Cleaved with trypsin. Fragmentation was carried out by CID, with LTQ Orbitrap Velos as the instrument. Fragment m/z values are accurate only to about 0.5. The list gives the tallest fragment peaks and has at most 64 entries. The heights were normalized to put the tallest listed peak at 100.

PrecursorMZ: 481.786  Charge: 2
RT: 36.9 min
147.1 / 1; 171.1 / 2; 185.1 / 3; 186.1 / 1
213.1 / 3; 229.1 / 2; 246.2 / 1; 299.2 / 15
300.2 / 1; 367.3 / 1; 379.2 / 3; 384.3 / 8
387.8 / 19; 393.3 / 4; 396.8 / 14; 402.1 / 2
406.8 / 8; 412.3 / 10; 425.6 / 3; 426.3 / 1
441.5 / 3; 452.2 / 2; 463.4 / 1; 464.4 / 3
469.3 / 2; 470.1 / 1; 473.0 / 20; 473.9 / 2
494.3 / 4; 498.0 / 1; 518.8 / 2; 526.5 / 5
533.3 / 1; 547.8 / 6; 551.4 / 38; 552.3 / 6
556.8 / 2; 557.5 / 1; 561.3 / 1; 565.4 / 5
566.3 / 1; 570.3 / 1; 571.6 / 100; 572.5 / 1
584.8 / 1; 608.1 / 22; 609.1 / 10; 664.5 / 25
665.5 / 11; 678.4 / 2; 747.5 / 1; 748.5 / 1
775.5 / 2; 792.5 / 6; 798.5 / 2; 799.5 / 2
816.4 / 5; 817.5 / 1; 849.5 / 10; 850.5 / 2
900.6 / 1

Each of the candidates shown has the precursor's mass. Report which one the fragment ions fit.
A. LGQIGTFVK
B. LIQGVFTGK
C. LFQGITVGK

(A)

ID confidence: almost certain
Fragment matches: 299.2 -> b3+ | 384.3 -> a4+ | 387.8 -> y7-H2O++ | 393.3 -> y3+ | 396.8 -> y7++ | 412.3 -> b4+ | 469.3 -> b5+ | 473.0 -> p-H2O++ | 494.3 -> y4+ | 551.4 -> y5+ | 664.5 -> y6+ | 665.5 -> y6+ M+1 | 792.5 -> y7+ | 816.4 -> b8+ | 817.5 -> b8+ M+1 | 849.5 -> y8+ | 850.5 -> y8+ M+1